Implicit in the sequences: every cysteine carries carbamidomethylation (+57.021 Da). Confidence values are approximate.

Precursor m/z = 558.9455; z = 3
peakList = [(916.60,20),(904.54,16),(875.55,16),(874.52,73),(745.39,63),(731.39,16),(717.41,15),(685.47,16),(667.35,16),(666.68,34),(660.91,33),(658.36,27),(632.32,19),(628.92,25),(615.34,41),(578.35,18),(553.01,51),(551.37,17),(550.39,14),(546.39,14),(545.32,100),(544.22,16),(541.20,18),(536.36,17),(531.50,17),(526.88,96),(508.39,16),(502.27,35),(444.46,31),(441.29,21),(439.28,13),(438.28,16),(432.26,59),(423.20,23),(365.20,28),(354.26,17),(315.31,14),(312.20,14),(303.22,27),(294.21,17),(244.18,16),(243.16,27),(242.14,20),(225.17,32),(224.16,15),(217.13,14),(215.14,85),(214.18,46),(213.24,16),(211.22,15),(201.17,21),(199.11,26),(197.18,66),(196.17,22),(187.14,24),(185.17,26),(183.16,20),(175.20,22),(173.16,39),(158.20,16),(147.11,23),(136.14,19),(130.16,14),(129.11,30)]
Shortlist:
1. QILTDNM[+15.9949]DILHAM[+15.9949]K [0.99]
Modified residues: oxidation on M7 and oxidation on M13 | Chemical formula: C70H119N19O24S2 | Calculated mass: 1673.8117 Da | Matched intensity: 22% | Bond coverage: 8 of 13 | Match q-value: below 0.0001 | Order not fixed by the main ion series: Q1-I2, T4-N6, M7-I9
Ion assignments:
147.11 y1
294.21 y2
365.20 y3
183.16 y3²⁺
502.27 y4
615.34 y5
660.91 y11²⁺
717.41 y12²⁺
242.14 b2
685.47 b6
129.11 y1-H2O
224.16 b2-H2O
225.17 b2-NH3
438.28 b4-H2O
667.35 b6-H2O
214.18 a2

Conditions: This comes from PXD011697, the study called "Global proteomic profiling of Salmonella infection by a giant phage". Origin (species): Salmonella phage SPN3US. Experimental condition: material: cells; medium: M9CA medium with glucose. Proteolysis: trypsin. Acquisition instrument: Orbitrap Fusion Lumos. Low-resolution MS/MS; allow 0.5 m/z on fragment masses.